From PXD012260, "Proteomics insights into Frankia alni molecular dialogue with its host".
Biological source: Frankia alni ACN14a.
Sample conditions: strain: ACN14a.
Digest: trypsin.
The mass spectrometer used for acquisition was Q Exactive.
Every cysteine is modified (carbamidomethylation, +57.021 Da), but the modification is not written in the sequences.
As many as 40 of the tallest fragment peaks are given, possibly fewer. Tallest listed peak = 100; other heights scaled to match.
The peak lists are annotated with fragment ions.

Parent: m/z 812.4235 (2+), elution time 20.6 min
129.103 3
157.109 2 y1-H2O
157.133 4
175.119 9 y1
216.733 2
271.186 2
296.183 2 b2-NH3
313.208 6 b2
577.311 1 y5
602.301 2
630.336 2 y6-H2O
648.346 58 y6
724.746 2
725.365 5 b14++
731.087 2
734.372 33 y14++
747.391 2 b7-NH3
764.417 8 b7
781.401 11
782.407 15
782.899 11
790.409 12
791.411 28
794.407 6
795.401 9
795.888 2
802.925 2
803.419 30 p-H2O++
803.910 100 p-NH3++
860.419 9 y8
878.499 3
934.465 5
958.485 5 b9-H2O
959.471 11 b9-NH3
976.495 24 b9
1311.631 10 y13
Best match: RRPAPGEPDAPFGTR (confidence 0.90)
Molecular formula: C70H110N24O21
Theoretical neutral mass: 1622.8277 Da
Share of listed intensity explained: 72%
Cleavages seen: 6 of 14
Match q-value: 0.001
Protein match: Aspartyl/glutamyl-tRNA(Asn/Gln) amidotransferase subunit B (gatB, Q0RDI4)